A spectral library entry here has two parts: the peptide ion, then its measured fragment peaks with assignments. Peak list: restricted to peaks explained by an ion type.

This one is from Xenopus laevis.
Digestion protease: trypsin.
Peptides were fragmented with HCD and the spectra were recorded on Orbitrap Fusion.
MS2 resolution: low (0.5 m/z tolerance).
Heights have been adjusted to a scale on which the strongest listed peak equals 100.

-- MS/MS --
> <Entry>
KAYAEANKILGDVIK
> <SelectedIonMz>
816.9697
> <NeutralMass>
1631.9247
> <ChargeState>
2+
129.1   100.00% (y1-H2O)
147.1   55.64% (y1)
200.1   23.03% (b2)
243.1   15.69% (y2-NH3)
260.2   77.37% (y2)
359.3   43.87% (y3)
363.1   32.41% (b3)
434.2   36.27% (b4)
474.2   16.70% (y4)
531.3   50.39% (y5)
563.3   34.56% (b5)
638.0   40.33% (b12++)
644.3   45.78% (y6)
717.6   68.02% (y13++)
753.1   86.46% (y14++)
757.4   48.16% (y7)
808.1   38.78% (precursor-H2O++)
876.4   37.62% (b8)
972.5   20.57% (b9-NH3)
989.4   44.26% (b9)
990.5   27.24% (b9 13C)
999.5   43.29% (y9)
1000.6   28.09% (y9 13C)
1070.5   59.19% (y10)
1071.6   43.65% (y10 13C)
1102.7   21.45% (b10)
1199.7   58.80% (y11)
1200.6   55.06% (y11 13C)
1270.6   28.45% (y12)
1274.6   37.59% (b12)
1275.7   28.88% (b12 13C)
1373.8   22.36% (b13)
1374.6   21.13% (b13 13C)
1433.8   33.43% (y13)
1434.8   24.26% (y13 13C)
Posterior probability: 99%

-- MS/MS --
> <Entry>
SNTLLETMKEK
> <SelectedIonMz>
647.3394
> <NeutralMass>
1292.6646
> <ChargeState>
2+
129.1   66.37% (y1-H2O)
147.2   37.70% (y1)
185.0   49.17% (b2-NH3)
202.0   52.58% (b2)
276.1   23.40% (y2)
285.1   29.49% (b3-H2O)
303.1   51.49% (b3)
496.4   19.07% (y8++)
535.3   19.54% (y4)
636.3   38.97% (y5)
765.3   48.73% (y6)
766.3   20.94% (y6 13C)
878.4   100.00% (y7)
879.4   39.38% (y7 13C)
991.5   38.86% (y8)
992.5   23.86% (y8 13C)
1092.6   19.88% (y9)
1130.4   4.64% (b10-NH3)
1147.4   8.37% (b10)
1148.6   4.37% (b10 13C)
Posterior probability: 99%

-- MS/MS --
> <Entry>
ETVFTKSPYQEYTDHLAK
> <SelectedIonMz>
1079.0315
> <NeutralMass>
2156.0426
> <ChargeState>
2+
120.2   6.73% (imm. F)
129.2   41.21% (y1-H2O)
213.2   21.63% (b2-H2O)
231.1   22.22% (b2)
312.2   39.69% (b3-H2O)
330.2   38.87% (b3)
449.3   9.79% (a4)
459.2   14.62% (b4-H2O)
468.4   41.64% (y4)
469.3   9.16% (y4 13C)
477.3   20.38% (b4)
578.3   20.30% (b5)
682.9   16.71% (y11++)
689.3   9.95% (b6-NH3)
726.6   11.53% (y12++)
775.3   35.29% (b7-H2O)
790.7   23.10% (y13++)
793.5   37.77% (b7)
794.4   12.45% (b7 13C)
830.5   10.19% (y7-NH3)
841.1   31.84% (y14++)
847.5   11.45% (y7)
914.6   52.83% (y15++)
964.2   21.95% (y16++)
1069.8   50.18% (precursor-H2O++)
1267.7   9.03% (y10)
1268.8   6.74% (y10 13C)
1347.7   7.14% (y11-NH3)
1364.7   94.40% (y11)
1365.6   62.54% (y11 13C)
1433.7   14.08% (y12-H2O)
1434.7   14.73% (y12-NH3)
1451.6   100.00% (y12)
1452.6   68.53% (y12 13C)
1579.7   21.17% (y13)
1580.7   14.58% (y13 13C)
1680.8   13.18% (y14)
1689.8   8.07% (b14)
1690.9   5.72% (b14 13C)
1809.8   3.83% (b15-NH3)
1828.0   4.73% (y15)
1829.0   2.95% (y15 13C)
Posterior probability: 99%

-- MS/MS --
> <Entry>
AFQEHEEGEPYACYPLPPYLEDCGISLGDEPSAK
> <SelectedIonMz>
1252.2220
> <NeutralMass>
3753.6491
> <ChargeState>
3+
129.2   31.27% (y1-H2O)
136.0   49.88% (imm. Y)
147.1   9.77% (y1)
218.1   9.99% (y2)
330.2   13.28% (b3-NH3)
384.3   14.42% (y4-H2O)
402.2   85.16% (y4)
513.3   23.54% (y5-H2O)
531.4   38.75% (y5)
613.2   18.12% (b5)
646.3   16.56% (y6)
703.3   53.32% (y7)
704.3   16.02% (y7 13C)
742.3   28.20% (b6)
871.4   40.48% (b7)
903.4   40.21% (y9)
928.4   22.92% (b8)
1057.5   100.00% (b9)
1058.4   59.13% (b9 13C)
1175.2   34.91% (y22-H2O++)
1184.2   27.88% (y22++)
1420.7   25.20% (y14)
1461.1   21.44% (b26-H2O++)
1640.3   10.44% (y30++)
Posterior probability: 99%